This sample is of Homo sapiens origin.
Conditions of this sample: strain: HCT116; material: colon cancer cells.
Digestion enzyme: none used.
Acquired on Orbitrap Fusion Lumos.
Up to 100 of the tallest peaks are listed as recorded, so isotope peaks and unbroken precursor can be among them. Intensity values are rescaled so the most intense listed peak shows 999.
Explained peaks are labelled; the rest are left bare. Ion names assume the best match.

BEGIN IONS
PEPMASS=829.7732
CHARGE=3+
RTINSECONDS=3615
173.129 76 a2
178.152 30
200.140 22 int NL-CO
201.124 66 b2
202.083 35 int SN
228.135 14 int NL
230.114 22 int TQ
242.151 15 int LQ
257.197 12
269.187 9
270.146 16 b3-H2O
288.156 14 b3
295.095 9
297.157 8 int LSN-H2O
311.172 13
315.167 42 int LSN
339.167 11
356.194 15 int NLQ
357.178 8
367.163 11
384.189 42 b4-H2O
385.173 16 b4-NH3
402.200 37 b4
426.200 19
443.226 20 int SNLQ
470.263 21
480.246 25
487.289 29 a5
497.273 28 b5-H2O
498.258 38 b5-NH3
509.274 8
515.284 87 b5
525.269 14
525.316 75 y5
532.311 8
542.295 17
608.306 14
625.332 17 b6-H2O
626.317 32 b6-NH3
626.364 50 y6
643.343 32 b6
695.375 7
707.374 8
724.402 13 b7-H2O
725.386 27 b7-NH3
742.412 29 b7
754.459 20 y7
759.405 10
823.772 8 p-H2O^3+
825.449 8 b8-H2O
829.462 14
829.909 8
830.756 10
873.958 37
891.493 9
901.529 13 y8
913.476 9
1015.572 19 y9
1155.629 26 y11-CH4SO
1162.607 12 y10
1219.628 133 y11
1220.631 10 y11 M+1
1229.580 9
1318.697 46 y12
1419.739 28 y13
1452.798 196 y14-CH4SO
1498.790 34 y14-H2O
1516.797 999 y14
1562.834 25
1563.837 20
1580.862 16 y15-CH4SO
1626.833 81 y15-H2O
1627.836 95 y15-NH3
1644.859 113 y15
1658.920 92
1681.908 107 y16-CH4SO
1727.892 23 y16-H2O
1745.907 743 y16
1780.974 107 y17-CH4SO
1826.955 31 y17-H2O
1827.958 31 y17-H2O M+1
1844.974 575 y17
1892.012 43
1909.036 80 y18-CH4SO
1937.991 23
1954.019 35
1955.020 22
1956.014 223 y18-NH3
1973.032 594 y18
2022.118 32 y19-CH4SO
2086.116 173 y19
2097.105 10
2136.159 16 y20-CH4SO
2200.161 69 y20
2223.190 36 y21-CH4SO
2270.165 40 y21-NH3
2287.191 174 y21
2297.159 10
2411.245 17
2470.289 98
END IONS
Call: SLSNLQVTQPTVGM[Oxidation]NFKTPRGPV 99%
PTMs: oxidation on M14 | Chemical formula: C108H179N31O34S | Calculated mass: 2486.2951 Da | Explained intensity: 89% | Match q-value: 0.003 | From protein: Small ribosomal subunit protein eS17 (RPS17, P08708) | Species: Homo sapiens | Order not shown by the fragments: S1-L2, P19-V23